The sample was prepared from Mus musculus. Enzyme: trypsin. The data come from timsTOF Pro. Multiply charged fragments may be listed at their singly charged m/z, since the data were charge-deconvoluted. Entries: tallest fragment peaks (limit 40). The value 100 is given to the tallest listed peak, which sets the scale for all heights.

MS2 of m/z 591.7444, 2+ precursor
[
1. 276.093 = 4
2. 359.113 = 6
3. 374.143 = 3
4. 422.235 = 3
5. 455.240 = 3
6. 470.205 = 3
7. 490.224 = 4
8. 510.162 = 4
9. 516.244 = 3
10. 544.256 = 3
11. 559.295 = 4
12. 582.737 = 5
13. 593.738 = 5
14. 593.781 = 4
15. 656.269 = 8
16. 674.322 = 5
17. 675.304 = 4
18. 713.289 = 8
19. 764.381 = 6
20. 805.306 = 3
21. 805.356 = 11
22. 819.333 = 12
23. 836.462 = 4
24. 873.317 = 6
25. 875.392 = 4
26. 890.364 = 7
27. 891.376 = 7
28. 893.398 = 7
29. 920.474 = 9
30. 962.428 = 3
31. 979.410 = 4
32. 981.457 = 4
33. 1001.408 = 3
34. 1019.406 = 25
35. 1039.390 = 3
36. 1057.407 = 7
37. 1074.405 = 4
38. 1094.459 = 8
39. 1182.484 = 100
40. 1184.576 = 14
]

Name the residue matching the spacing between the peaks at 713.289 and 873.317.
The step is 160.028; cysteine (C) with carbamidomethylation has residue mass 160.031 and matches it.

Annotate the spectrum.
1182.484 [p]; 1019.406 [y8]; 819.333 [y6]; 713.289 [b6]; 656.269 [y5]; 890.364 [y7]; 873.317 [b7]; 582.737 [p-H2O^2]; 510.162 [int. YGEC[+57.0215]]; 470.205 [y3]; 1001.408 [y8-H2O]

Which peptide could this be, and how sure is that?
[+26.0157]-HEAYGEC[+57.0215]YK (90%)

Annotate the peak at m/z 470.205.
m/z 470.205 represents y3, namely the last 3 residues (CYK), charge 1+.